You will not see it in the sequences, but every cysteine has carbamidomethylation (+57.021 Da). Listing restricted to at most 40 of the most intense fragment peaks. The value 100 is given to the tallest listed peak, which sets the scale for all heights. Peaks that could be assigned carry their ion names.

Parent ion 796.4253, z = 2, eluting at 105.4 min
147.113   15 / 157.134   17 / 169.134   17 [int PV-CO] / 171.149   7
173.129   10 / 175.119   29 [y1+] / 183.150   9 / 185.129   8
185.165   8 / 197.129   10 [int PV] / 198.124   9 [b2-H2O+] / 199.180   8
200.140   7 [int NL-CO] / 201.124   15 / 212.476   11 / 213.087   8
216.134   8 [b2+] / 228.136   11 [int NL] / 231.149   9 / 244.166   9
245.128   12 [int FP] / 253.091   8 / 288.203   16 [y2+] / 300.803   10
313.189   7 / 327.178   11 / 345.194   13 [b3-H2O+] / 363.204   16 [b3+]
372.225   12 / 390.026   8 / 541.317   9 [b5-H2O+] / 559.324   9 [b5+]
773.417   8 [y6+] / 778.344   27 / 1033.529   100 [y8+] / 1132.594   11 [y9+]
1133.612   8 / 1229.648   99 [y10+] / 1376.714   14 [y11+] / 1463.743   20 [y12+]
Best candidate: KSFPVPYNLEELR
Certainty: 0.99
Other possibilities: none in contention
PTMs: none
Mass error: -2.9 ppm
Explained intensity: 65%
Bonds covered: 8 of 12
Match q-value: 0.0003
Precursor neutral mass: 1590.836 Da
Residues whose order the peaks leave open: P6-Y7, N8-E11

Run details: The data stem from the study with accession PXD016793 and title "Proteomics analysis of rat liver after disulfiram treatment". Taxonomy: Rattus norvegicus. Recorded for this sample: strain: Sprague-Dawley; material: liver; treatment: none (standard diet alone); dose: 0 mg/kg body weight; medium: standard diet; time: 12 weeks. Digestion of the proteins employed trypsin. Spectra were recorded on Q Exactive using HCD fragmentation.